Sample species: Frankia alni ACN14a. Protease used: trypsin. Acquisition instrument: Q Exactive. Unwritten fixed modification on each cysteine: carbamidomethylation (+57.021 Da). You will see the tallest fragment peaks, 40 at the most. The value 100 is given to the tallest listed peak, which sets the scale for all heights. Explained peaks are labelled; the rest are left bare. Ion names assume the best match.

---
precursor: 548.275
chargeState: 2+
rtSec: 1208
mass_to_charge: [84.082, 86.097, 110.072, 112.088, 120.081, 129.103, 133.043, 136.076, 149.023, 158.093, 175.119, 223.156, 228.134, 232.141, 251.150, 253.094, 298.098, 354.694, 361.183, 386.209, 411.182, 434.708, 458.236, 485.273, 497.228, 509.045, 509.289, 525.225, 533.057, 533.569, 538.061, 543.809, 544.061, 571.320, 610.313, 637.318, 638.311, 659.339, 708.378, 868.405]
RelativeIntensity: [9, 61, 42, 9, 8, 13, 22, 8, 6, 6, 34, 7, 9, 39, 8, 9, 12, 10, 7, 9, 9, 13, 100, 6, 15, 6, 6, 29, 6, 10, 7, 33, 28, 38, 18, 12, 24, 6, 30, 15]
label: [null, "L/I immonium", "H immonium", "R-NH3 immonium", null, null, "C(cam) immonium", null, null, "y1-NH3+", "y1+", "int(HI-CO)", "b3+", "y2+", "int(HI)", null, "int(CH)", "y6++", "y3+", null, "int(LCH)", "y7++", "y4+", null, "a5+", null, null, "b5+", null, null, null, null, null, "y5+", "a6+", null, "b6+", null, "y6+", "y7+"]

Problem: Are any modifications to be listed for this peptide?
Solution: None to report.

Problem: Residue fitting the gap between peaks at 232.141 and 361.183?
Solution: The match is glutamate (E): gap 129.042, residue mass 129.043.

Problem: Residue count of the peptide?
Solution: 10 residues.

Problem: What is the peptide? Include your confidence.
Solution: GGLCHIPEGR - 90%

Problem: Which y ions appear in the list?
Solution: y1, y2, y3, y4, y5, y6 and y7.

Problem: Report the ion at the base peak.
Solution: m/z 458.236 = y4+; the last 4 residues (PEGR), charge 1+.